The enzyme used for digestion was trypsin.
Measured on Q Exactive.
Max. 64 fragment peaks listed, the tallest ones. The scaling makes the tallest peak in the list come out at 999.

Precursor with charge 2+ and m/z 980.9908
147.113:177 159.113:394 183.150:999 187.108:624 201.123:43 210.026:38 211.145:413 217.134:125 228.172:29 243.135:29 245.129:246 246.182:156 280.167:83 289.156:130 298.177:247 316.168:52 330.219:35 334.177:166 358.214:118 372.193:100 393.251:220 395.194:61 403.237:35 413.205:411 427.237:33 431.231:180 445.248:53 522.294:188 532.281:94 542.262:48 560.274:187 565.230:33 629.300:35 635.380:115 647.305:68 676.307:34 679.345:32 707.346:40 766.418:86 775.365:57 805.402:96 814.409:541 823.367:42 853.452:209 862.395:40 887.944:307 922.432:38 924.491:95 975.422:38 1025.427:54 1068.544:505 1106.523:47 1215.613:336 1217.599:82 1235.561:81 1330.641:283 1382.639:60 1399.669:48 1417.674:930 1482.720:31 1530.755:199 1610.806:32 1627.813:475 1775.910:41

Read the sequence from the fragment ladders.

With a charge of 2+, the precursor at m/z 980.9908 amounts to 1959.967 Da as a neutral molecule.

y series, read from the C-terminus, beginning at water plus a proton (19.018):
y1 147.113: +128.095 = K
y2 246.182: +99.069 = V
y3 393.251: +147.069 = F
y4 522.294: +129.043 = E
y5 635.380: +113.086 = L/I
y6 766.418: +131.038 = M
y7 853.452: +87.034 = S
y8 924.491: +71.039 = A
y10 1068.544: +144.053 = tentatively G + S, order unknown
y11 1215.613: +147.069 = F
y12 1330.641: +115.028 = D
y13 1417.674: +87.033 = S
y14 1530.755: +113.081 = L/I
y15 1627.813: +97.058 = P
From the last y ion to the whole peptide (MH+): 333.16 = tentatively F + W, order unknown

For the b series, read from the N-terminus and start from a proton (1.007):
b2 187.108: +186.101 = tentatively S + V, order unknown
b3 334.177: +147.069 = F
b4 431.231: +97.054 = P

These steps get as far as [186.101]FPLSDF[144.053]ASMLEFVK, leaving the gaps open. L is written for L/I.

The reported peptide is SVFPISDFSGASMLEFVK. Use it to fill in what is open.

SV weighs 186.100, for the gap of 186.101.
SG weighs 144.053, for the gap of 144.053.
Total: 1959.965 Da calculated, 1959.967 Da from the precursor.

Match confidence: 99%
Peak annotations: y1 (147.113), a2 (159.113), internal PI-28 (183.150), b2 (187.108), internal IS (201.123), internal PI (211.145), internal FP-28 (217.134), y2-18 (228.172), internal LE (243.135), internal FP (245.129), y2 (246.182), internal PIS-18 (280.167), internal PIS (298.177), b3-18 (316.168), b3 (334.177), internal FPI (358.214), y3 (393.251), a4 (403.237), internal PISD (413.205), b4 (431.231), internal FPIS (445.248), y4 (522.294), internal PISDF (560.274), y5 (635.380), internal PISDFS (647.305), y6 (766.418), y15-18(2+) (805.402), y15(2+) (814.409), y7 (853.452), y16(2+) (887.944), y8 (924.491), y10 (1068.544), y11 (1215.613), y12 (1330.641), y13-18 (1399.669), y13 (1417.674), y14 (1530.755), y15 (1627.813)